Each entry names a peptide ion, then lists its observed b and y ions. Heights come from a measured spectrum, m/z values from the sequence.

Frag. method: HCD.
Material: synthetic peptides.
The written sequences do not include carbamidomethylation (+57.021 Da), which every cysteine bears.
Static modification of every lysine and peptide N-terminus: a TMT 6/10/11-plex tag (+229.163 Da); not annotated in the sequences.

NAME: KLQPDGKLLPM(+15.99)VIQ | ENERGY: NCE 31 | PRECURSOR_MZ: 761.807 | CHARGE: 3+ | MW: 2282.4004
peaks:
* (147.076 8) = y1
* (260.160 8) = y2
* (294.218 2) = b1 2+
* (350.760 5) = b2 2+
* (414.789 42) = b3 2+
* (520.829 29) = b5 2+
* (587.428 3) = b1
* (603.317 14) = y5
* (700.512 3) = b2
* (727.969 9) = b7 2+
* (784.511 29) = b8 2+
* (828.571 6) = b3
* (841.053 100) = b9 2+
* (963.097 15) = b11 2+
* (1012.631 17) = b12 2+
* (1040.651 5) = b5
* (1069.173 5) = b13 2+
* (1243.765 2) = y9
* (1455.844 2) = y11

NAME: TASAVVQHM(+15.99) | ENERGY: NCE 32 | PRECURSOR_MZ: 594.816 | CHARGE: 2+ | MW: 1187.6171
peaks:
* (166.053 9) = y1
* (303.112 36) = y2
* (331.218 4) = b1
* (402.255 4) = b2
* (431.171 3) = y3
* (489.287 5) = b3
* (512.293 23) = b8 2+
* (530.239 3) = y4
* (560.324 31) = b4
* (659.393 75) = b5
* (758.461 74) = b6
* (886.520 100) = b7
* (1023.578 2) = b8

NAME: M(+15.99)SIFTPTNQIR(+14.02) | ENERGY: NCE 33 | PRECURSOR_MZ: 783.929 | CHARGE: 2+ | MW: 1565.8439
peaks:
* (189.135 100) = y1
* (302.219 7) = y2
* (377.206 40) = b1
* (430.277 9) = y3
* (464.238 20) = b2
* (544.320 7) = y4
* (577.322 32) = b3
* (645.368 3) = y5
* (724.390 62) = b4
* (742.421 81) = y6
* (825.438 53) = b5
* (843.468 31) = y7
* (990.537 54) = y8
* (1023.538 4) = b7
* (1103.621 33) = y9
* (1190.653 46) = y10
* (1265.640 6) = b9
* (1378.724 5) = b10

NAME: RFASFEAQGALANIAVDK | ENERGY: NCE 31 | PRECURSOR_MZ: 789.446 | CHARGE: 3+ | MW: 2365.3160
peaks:
* (376.276 51) = y1
* (484.264 13) = b6 2+
* (491.303 38) = y2
* (519.782 7) = b7 2+
* (583.811 24) = b8 2+
* (590.371 44) = y3
* (612.322 56) = b9 2+
* (647.841 100) = b10 2+
* (661.408 89) = y4
* (704.383 60) = b11 2+
* (739.901 47) = b12 2+
* (774.492 16) = y5
* (796.923 71) = b13 2+
* (853.465 20) = b14 2+
* (888.535 20) = y6
* (888.983 9) = b15 2+
* (959.572 13) = y7
* (967.520 7) = b6
* (1038.557 2) = b7
* (1072.656 4) = y8
* (1166.616 2) = b8
* (1294.674 4) = b10

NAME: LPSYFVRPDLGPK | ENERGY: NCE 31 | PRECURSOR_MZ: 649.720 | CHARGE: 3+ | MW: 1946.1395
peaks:
* (237.168 1) = y2 2+
* (343.254 44) = b1
* (376.276 5) = y1
* (428.260 4) = y6 2+
* (473.328 8) = y2
* (530.350 12) = y3
* (546.824 15) = b7 2+
* (555.845 2) = y8 2+
* (629.379 2) = y9 2+
* (643.434 37) = y4
* (652.864 55) = b9 2+
* (690.402 6) = b4
* (709.406 4) = b10 2+
* (710.911 4) = y10 2+
* (737.916 1) = b11 2+
* (754.427 4) = y11 2+
* (802.954 100) = y12 2+
* (837.471 7) = b5
* (855.514 16) = y6
* (936.539 2) = b6

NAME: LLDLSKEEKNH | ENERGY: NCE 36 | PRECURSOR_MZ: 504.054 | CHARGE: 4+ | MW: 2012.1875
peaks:
* (156.077 41) = y1
* (270.120 7) = y2
* (314.192 5) = y3 2+
* (343.254 9) = b1
* (378.714 4) = y4 2+
* (443.922 4) = y7 3+
* (456.338 11) = b2
* (481.617 25) = y8 3+
* (557.654 3) = y10 3+
* (564.873 16) = b6 2+
* (571.365 58) = b3
* (582.032 38) = b9 3+
* (620.047 100) = b10 3+
* (621.864 6) = y6 2+
* (627.378 5) = y3
* (629.395 15) = b7 2+
* (665.380 8) = y7 2+
* (684.449 8) = b4
* (693.916 11) = b8 2+
* (721.922 3) = y8 2+
* (756.420 3) = y4
* (835.978 3) = y10 2+

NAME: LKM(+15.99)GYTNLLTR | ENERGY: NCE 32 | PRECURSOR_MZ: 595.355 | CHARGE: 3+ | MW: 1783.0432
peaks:
* (175.119 67) = y1
* (350.760 33) = b2 2+
* (641.865 67) = b7 2+
* (698.407 100) = b8 2+
* (754.949 67) = b9 2+
* (805.473 33) = b10 2+
* (937.510 33) = y8

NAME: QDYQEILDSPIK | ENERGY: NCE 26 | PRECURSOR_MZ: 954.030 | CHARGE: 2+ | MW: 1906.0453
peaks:
* (358.229 10) = b1
* (376.276 26) = y1
* (473.256 30) = b2
* (489.360 1) = y2
* (586.413 23) = y3
* (636.319 6) = b3
* (673.445 100) = y4
* (764.378 7) = b4
* (788.472 13) = y5
* (893.420 18) = b5
* (901.556 16) = y6
* (1006.504 18) = b6
* (1014.640 11) = y7
* (1119.588 13) = b7
* (1143.682 6) = y8
* (1234.615 80) = b8
* (1271.741 5) = y9
* (1321.647 14) = b9
* (1434.804 16) = y10
* (1531.784 11) = b11
* (1549.831 7) = y11

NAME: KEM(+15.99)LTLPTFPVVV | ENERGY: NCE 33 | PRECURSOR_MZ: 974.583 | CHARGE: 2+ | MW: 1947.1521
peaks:
* (217.155 18) = y2
* (413.276 45) = y4
* (560.344 10) = y5
* (587.428 4) = b1
* (595.865 100) = b6 2+
* (644.391 9) = b7 2+
* (694.915 67) = b8 2+
* (716.471 4) = b2
* (758.445 8) = y7
* (768.449 74) = b9 2+
* (816.975 12) = b10 2+
* (863.506 2) = b3
* (866.510 25) = b11 2+
* (916.044 5) = b12 2+
* (976.590 4) = b4
* (1077.638 14) = b5
* (1190.722 39) = b6
* (1388.822 7) = b8
* (1535.891 10) = b9

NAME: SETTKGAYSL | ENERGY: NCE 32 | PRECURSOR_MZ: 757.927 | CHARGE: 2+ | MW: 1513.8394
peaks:
* (219.134 3) = y2
* (317.202 12) = b1
* (382.197 1) = y3
* (446.245 21) = b2
* (503.303 26) = b5 2+
* (531.813 15) = b6 2+
* (547.292 7) = b3
* (567.332 64) = b7 2+
* (648.864 100) = b8 2+
* (692.380 67) = b9 2+
* (867.514 7) = y6
* (968.561 6) = y7
* (1005.598 3) = b5
* (1069.609 10) = y8
* (1133.657 2) = b7
* (1198.652 7) = y9

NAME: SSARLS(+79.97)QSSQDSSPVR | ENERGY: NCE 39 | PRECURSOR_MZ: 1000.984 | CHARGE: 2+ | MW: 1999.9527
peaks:
* (175.119 42) = y1
* (274.187 1) = y2
* (317.202 7) = b1
* (371.240 15) = y3
* (404.234 5) = b2
* (458.272 8) = y4
* (475.271 4) = b3
* (545.304 100) = y5
* (631.372 14) = b4
* (660.331 4) = y6
* (744.457 3) = b5
* (788.390 2) = y7
* (875.422 5) = y8
* (962.454 5) = y9
* (1090.512 4) = y10

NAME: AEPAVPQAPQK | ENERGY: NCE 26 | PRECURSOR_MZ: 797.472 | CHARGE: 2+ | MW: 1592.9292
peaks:
* (301.207 9) = b1
* (376.276 6) = y1
* (430.250 56) = b2
* (449.271 5) = y6 2+
* (504.334 1) = y2
* (527.303 2) = b3
* (582.851 4) = y9 2+
* (598.340 15) = b4
* (601.387 36) = y3
* (647.372 3) = y10 2+
* (672.424 9) = y4
* (697.408 83) = b5
* (800.483 2) = y5
* (897.536 100) = y6
* (922.520 5) = b7
* (993.557 18) = b8
* (996.604 6) = y7
* (1067.641 1) = y8
* (1164.694 41) = y9
* (1218.668 3) = b10
* (1293.736 5) = y10